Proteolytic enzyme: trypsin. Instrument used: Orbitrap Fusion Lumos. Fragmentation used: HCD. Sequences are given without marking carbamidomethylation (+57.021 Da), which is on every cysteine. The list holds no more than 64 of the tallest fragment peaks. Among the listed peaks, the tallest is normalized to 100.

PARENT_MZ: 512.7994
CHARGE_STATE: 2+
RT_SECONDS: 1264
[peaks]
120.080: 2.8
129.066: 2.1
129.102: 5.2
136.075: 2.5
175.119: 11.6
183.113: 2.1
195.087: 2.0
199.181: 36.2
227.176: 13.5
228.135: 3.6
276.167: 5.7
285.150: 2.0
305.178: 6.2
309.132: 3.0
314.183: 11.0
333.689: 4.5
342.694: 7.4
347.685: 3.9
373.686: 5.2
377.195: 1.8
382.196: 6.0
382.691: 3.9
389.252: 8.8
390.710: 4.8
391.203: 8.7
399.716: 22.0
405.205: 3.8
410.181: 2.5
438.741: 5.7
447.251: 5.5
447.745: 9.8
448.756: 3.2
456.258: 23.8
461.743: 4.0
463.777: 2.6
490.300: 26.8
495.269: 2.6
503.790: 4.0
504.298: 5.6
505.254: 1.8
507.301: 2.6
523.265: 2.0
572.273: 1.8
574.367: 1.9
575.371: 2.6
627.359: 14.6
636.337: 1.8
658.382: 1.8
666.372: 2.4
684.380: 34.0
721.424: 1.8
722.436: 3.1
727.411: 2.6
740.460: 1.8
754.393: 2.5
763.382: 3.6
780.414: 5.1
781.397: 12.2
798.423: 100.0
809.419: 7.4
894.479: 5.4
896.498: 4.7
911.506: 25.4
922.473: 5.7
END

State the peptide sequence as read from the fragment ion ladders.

The uncharged mass of the precursor at m/z 512.7994 (2+) is 1023.584 Da.

The y series goes from the C-terminus, and its starting value is water plus a proton (19.018):
y1 175.119: +156.101 = R
y2 276.167: +101.048 = T
y3 389.252: +113.085 = L/I
y4 490.300: +101.048 = T
y5 627.359: +137.059 = H
y6 684.380: +57.021 = G
y7 798.423: +114.043 = N
y8 911.506: +113.083 = L/I
Interval from the last y ion to the full peptide (MH+): 113.09 = L/I

The match is ILNGHTLTR (calculated mass 1023.583 Da). These steps cannot tell L from I.

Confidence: 99%
Peak labels: y1 = 175.119; internal GH = 195.087; a2 = 199.181; b2 = 227.176; internal LN = 228.135; y2 = 276.167; y5-H2O++ = 305.178; internal NGH = 309.132; y5++ = 314.183; y6-H2O++ = 333.689; y6++ = 342.694; y3 = 389.252; y7-H2O++ = 390.710; y7-NH3++ = 391.203; y7++ = 399.716; internal NGHT = 410.181; y8-H2O++ = 447.251; y8-NH3++ = 447.745; y8++ = 456.258; y4 = 490.300; parent-H2O++ = 503.790; y5 = 627.359; y6-H2O = 666.372; y6 = 684.380; y7-H2O = 780.414; y7-NH3 = 781.397; y7 = 798.423; y8-NH3 = 894.479; y8 = 911.506